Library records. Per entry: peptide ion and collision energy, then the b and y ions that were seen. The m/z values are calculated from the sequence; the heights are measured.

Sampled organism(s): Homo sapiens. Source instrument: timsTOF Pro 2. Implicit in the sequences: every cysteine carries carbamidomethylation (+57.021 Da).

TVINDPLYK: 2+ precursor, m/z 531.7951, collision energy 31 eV
310.176 67 y2,
520.313 100 y4,
635.340 26 y5,
640.330 47 b6,
749.383 30 y6,
862.467 65 y7,
961.535 28 y8

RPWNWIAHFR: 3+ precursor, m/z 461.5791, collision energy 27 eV
254.161 64 b2,
322.187 74 y2,
427.227 41 b6^2+,
440.240 48 b3,
459.246 40 y3,
530.283 100 y4,
531.275 70 b8^2+,
554.283 89 b4,
643.367 42 y5,
740.363 40 b5,
829.447 18 y6,
853.447 22 b6,
924.484 30 b7,
943.490 31 y7,
1129.569 28 y8

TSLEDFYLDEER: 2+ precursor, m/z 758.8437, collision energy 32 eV
431.214 77 b4,
546.241 98 b5,
548.231 75 y4,
661.315 56 y5,
693.309 92 b6,
824.378 44 y6,
856.372 49 b7,
969.456 84 b8,
971.447 85 y7,
1084.483 100 b9,
1086.474 75 y8,
1215.516 77 y9